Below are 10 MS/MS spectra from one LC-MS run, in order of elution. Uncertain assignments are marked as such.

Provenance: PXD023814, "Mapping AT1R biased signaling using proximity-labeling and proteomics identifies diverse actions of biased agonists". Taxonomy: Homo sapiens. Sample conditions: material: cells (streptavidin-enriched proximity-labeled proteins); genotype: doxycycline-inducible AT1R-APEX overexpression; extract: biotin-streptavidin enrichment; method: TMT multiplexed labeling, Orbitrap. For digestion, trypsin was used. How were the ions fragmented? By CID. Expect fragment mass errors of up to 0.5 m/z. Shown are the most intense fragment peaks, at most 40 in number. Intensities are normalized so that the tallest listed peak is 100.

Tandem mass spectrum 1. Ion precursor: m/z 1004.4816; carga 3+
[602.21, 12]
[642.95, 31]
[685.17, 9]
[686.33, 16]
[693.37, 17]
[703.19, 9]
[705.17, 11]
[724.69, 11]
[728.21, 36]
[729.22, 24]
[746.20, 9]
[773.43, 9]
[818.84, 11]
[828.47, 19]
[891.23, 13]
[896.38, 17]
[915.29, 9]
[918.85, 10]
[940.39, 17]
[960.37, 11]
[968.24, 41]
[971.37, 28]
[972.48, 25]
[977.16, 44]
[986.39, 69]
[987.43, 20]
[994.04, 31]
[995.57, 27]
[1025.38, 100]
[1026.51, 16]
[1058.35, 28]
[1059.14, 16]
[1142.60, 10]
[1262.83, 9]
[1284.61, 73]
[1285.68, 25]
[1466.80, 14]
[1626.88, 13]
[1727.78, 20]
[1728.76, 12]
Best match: [+229.1629]-AGQNQPAEPDASAC[+57.0215]TPESPQEELLSR
How sure: good
Elemental formula: C121[13C]4H200N35[15N]O48S | Precursor error: +2.9 ppm | Matched intensity: 64%
Fragment annotation:
642.95  y11++
693.37  y12++
724.69  b13-H2O++
728.21  b5+
746.20  y6+
773.43  y13++
896.38  b7+
968.24  b17-H2O++
971.37  y8+
977.16  b17++
994.04  y18++
1025.38  b8+
1026.51  b8+ isotope
1058.35  y9+ or y19++
1142.60  y21++
1262.83  b22++
1284.61  y11+
1285.68  y11+ isotope
1466.80  b13+
1626.88  b14+
1727.78  b15+
1728.76  b15+ isotope

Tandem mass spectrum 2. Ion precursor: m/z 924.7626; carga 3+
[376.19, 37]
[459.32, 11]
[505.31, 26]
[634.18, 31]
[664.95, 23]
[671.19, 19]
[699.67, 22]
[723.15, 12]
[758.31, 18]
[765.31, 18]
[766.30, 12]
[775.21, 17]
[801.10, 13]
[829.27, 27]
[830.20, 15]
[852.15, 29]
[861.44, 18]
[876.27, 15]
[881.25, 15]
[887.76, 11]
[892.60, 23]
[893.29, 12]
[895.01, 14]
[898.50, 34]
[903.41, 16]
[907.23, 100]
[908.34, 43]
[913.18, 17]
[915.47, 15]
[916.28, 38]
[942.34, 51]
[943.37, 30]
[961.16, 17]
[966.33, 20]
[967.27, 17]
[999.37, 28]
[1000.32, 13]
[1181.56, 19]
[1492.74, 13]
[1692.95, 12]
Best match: [+229.1629]-NDPDSALGN[+0.9840]GSGEFSQNSMEEK[+229.1629]
How sure: fair
Fragment annotation:
376.19  y1+
505.31  y2+
634.18  y3+
664.95  y9++
671.19  b4+
723.15  b13++
758.31  b5+ or y11++
765.31  y4+
801.10  y12++
829.27  b6+
830.20  b6+ isotope
887.76  y14++
895.01  b16-H2O++
907.23  y15-NH3++ or y15-H2O++
916.28  y15++
942.34  b7+
943.37  b7+ isotope
961.16  b17++
966.33  y6+
999.37  b8+
1000.32  b8+ isotope
1181.56  y8+

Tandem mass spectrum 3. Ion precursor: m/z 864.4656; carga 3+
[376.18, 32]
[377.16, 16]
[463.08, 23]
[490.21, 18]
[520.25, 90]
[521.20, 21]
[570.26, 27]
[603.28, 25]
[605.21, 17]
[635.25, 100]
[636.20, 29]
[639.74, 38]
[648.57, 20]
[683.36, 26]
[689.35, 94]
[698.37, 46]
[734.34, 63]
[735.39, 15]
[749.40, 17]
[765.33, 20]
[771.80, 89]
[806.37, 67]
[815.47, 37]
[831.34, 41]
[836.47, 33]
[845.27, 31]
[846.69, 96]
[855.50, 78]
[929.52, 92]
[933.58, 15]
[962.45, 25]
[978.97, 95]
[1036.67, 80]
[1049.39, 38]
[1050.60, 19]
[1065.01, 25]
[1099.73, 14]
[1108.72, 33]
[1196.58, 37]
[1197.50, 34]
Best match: [+229.1629]-VHTVVASNN[+0.9840]GSVFSVEVDGSK[+229.1629]
How sure: fair
Other contenders: [+229.1629]-VHTVVASN[+0.9840]NGSVFSVEVDGSK[+229.1629] (speculative)
Too few site-determining ions to place the modification firmly.
Fragment annotation (first sequence):
376.18  y1+
463.08  y2+
520.25  y3+
521.20  y3+ isotope
605.21  b10++
635.25  y4+
636.20  y4+ isotope
648.57  y10++ or b11++
683.36  y11-NH3++ or y11-H2O++
698.37  b12++
734.34  y5+
735.39  y5+ isotope
765.33  b5+
771.80  b13++
806.37  b14-H2O++
815.47  b14++
836.47  b6+
929.52  b16++
962.45  y7+
978.97  b17++
1036.67  b18++
1049.39  y8+
1065.01  b19++
1099.73  b20-H2O++
1108.72  b20++
1196.58  y9+
1197.50  y9+ isotope

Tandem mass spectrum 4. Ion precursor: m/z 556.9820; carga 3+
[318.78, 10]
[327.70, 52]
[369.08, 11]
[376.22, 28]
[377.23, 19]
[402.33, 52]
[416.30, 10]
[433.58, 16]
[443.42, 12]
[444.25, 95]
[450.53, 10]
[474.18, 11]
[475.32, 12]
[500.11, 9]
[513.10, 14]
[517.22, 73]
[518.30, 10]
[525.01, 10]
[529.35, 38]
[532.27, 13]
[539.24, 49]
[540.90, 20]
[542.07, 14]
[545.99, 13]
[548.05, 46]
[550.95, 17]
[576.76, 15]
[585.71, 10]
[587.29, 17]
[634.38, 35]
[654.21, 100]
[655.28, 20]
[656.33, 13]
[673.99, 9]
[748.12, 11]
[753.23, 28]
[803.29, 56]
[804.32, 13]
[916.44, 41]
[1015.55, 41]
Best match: [+229.1629]-MIISELVHN[+0.9840]NLR
How sure: good
Elemental formula: C70[13C]4H126N19[15N]O21S | Precursor error: +0.6 ppm | Matched intensity: 57%
Fragment annotation:
327.70  y5++
402.33  y3+ or b5++
433.58  y7++
474.18  b2+
517.22  y4+
518.30  y4+ isotope
550.95  precursor-H2O+++
576.76  b8++
587.29  b3+
634.38  b9++
654.21  y5+
655.28  y5+ isotope
748.12  b11++
753.23  y6+
803.29  b5+
804.32  b5+ isotope
916.44  b6+
1015.55  b7+

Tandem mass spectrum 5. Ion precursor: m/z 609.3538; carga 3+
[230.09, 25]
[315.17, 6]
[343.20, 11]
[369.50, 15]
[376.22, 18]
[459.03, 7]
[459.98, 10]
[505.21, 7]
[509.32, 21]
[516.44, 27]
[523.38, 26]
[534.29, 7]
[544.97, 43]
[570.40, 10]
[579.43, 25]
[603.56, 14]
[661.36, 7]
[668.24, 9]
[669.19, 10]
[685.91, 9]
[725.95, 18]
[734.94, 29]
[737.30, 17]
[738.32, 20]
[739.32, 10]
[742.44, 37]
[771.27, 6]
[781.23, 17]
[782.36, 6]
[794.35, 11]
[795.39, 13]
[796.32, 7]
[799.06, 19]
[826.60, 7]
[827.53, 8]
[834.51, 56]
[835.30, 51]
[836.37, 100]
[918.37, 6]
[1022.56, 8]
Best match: [+229.1629]-ILNVPQELYEK[+229.1629], carrying a sodium ion in place of a proton (+21.982 Da) at an undetermined site
How sure: good
Fragment annotation:
315.17  a1+
343.20  b1+
376.22  y1+
505.21  y2+
523.38  b7++
570.40  b3+
579.43  y7++
603.56  precursor-H2O+++
661.36  b9++
668.24  y3+
669.19  b4+
685.91  y9++
725.95  b10++
742.44  y10++
781.23  y4+
782.36  y4+ isotope

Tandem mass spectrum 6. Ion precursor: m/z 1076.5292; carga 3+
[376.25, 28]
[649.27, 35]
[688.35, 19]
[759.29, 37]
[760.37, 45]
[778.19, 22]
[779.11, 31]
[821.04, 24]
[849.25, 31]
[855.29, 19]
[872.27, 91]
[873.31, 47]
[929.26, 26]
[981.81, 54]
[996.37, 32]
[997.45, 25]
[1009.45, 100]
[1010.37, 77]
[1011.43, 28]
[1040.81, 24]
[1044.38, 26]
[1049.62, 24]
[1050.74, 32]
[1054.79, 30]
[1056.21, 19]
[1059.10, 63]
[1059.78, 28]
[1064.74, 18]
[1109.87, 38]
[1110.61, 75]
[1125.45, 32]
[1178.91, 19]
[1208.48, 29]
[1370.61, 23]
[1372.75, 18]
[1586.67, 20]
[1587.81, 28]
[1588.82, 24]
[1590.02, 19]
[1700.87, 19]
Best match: [+229.1629]-TSAAQAIHPGC[+57.0215]GFLSENMEFAELC[+57.0215]K[+229.1629] picked at isotope +1
How sure: good
Elemental formula: C134[13C]8H222N34[15N]2O43S3 | Matched intensity: 53%
Fragment annotation:
376.25  y1+
649.27  y3+
688.35  b5+
759.29  b6+
778.19  y4+
821.04  b14++
849.25  y5+
855.29  b15-H2O++ or b7-NH3+
872.27  b7+
873.31  b7+ isotope
929.26  b16++
996.37  y6+
997.45  y6+ isotope
1009.45  b8+
1010.37  b8+ isotope
1109.87  y17++
1125.45  y7+
1370.61  y9+
1586.67  y11+

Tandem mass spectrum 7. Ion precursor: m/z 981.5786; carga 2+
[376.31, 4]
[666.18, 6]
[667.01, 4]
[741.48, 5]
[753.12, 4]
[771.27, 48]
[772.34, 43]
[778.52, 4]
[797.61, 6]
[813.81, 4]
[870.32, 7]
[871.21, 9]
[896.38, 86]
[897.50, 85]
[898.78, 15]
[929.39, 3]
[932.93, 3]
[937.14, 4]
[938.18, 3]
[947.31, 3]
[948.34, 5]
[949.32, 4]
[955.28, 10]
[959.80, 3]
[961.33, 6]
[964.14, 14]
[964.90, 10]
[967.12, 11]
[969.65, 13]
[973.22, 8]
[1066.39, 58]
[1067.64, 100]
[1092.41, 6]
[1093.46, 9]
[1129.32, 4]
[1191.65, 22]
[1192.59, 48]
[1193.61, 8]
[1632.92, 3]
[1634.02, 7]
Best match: [+229.1629]-AIAIAAGVPVVPGTDAPIT
How sure: good
Elemental formula: C87[13C]4H153N20[15N]O26 | Precursor error: +1.3 ppm | Matched intensity: 36% | Cleavage: one end was not made by the enzyme
Fragment annotation:
753.12  y8-H2O+
771.27  y8+
797.61  b7+
870.32  y9+
896.38  b8+
969.65  y10+
1066.39  y11+
1092.41  b10+
1191.65  b11+
1632.92  b16+

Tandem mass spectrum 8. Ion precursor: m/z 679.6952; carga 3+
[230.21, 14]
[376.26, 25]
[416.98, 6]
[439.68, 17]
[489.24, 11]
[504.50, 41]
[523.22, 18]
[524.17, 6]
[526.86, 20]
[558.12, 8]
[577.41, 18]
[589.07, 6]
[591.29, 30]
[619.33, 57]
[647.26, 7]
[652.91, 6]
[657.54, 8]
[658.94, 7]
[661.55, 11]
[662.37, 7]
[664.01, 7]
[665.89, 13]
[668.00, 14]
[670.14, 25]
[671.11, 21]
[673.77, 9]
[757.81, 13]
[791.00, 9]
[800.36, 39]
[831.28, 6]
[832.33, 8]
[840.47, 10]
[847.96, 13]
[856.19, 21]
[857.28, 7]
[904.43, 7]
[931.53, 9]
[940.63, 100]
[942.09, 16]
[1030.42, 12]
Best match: no peptide assigned

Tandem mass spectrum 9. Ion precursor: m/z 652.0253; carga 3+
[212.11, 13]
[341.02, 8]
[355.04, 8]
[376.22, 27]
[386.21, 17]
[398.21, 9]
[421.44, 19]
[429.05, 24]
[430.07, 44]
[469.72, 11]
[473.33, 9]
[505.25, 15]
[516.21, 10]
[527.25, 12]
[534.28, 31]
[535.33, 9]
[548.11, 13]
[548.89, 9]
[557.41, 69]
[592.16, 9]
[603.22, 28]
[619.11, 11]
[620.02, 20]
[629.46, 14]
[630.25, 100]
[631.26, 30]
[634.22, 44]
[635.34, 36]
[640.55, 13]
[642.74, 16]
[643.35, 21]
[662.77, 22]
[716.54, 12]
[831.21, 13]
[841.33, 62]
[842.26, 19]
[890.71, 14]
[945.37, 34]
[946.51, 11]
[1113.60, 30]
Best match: [+229.1629]-GVPFPNPANDLSDLLR
How sure: firm
Elemental formula: C85[13C]4H141N22[15N]O26 | Precursor error: +0.9 ppm | Matched intensity: 55% | Cleavage: one end was not made by the enzyme
Fragment annotation:
386.21  b2+
473.33  y8++
505.25  b8++
516.21  y4+
557.41  y10++
603.22  y5+
620.02  b10++
630.25  b4+
631.26  b4+ isotope
662.77  y12++
831.21  y7+
841.33  b6+
842.26  b6+ isotope
890.71  b15++
945.37  y8+
946.51  y8+ isotope
1113.60  y10+

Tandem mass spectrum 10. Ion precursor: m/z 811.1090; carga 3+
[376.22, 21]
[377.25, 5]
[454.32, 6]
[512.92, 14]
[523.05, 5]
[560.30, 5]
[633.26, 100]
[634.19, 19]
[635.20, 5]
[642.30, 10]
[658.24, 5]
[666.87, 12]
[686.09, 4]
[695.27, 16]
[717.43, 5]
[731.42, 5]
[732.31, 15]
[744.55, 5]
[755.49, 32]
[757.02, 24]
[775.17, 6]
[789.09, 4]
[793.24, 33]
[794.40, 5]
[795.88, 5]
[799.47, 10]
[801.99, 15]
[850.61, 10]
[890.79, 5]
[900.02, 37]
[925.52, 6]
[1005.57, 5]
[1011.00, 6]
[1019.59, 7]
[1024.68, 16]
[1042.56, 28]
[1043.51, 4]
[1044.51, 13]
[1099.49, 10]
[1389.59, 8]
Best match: [+229.1629]-AEVLISTVGPEDC[+57.0215]VVPFLTR
How sure: good
Elemental formula: C106[13C]4H180N25[15N]O33S | Precursor error: +0.8 ppm | Matched intensity: 61%
Fragment annotation:
633.26  y5+
634.19  y5+ isotope
642.30  b4+
666.87  y11++
695.27  y12++
732.31  y6+
755.49  b5+
795.88  y14++
850.61  b14++
890.79  b15-H2O++
900.02  b15++
925.52  b7-H2O+
1024.68  b8-H2O+
1042.56  b8+
1043.51  b8+ isotope
1099.49  b9+
1389.59  y12+